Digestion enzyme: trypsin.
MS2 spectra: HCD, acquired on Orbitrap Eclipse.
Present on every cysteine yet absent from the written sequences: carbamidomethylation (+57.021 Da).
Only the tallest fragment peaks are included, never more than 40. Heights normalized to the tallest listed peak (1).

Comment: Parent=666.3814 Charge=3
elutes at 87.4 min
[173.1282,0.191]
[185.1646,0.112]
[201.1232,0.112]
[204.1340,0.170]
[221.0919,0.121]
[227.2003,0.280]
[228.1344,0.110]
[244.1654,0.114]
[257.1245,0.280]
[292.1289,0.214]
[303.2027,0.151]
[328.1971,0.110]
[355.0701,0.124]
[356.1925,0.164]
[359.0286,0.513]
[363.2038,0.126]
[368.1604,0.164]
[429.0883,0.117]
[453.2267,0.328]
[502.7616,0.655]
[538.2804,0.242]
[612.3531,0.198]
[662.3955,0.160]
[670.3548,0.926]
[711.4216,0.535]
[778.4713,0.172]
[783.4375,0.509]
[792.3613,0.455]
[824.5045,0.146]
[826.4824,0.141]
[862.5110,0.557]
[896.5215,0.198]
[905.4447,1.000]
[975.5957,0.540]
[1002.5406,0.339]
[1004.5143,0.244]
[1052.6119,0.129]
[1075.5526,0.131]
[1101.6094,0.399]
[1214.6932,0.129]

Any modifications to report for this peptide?
None to report.

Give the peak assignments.
670.3548 → y6
783.4375 → y7
1101.6094 → b11
1002.5406 → b10
292.1289 → b3
612.3531 → int PKVVMG
896.5215 → y8
204.1340 → y2
368.1604 → int GYF
303.2027 → y3
1214.6932 → b12
1052.6119 → y10
221.0919 → b2
228.1344 → int GAV

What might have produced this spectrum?
YGAVPKVVMGVILGYFVGK [0.99]
Likely interfering peptide: AANVISLLLNFR (2+), giving b3 257.1245, b4 356.1925, y5 662.3955, y7 862.5110, y8 975.5957